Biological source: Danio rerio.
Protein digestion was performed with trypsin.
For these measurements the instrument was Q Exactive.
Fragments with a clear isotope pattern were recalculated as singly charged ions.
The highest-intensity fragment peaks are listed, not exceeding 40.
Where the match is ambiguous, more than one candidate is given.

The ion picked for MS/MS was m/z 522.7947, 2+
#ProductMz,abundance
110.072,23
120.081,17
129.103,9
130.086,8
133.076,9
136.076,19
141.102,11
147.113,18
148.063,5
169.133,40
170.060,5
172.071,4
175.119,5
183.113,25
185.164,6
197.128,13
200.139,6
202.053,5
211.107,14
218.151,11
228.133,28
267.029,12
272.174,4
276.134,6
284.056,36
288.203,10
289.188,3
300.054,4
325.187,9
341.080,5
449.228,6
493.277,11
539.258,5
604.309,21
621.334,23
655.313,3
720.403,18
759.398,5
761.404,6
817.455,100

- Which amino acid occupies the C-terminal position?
  Lysine, symbol K.

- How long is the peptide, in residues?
  10 residues.

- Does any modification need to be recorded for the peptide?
  Negative.

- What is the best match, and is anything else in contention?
  INPVQGFAAK - 99%

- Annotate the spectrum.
  * 147.11 = y1+
* 218.15 = y2+
* 289.19 = y3+
* 493.28 = y5+
* 621.33 = y6+
* 720.40 = y7+
* 817.46 = y8+
* 228.13 = b2+
* 325.19 = b3+
* 129.10 = y1-H2O+
* 130.09 = y1-NH3+
* 604.31 = y6-NH3+
* 211.11 = b2-NH3+
* 200.14 = a2+
* 169.13 = int(PV-CO)
* 197.13 = int(PV)
* 276.13 = int(GFA)
* 120.08 = F immonium

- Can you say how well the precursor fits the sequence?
  Against the calculated m/z of 522.7955, the error is -1.5 ppm.

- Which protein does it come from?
  Cytochrome c oxidase subunit 4 (cox4i2, Q6PBL1), residues 159 to 168 (shared; other genes: 1).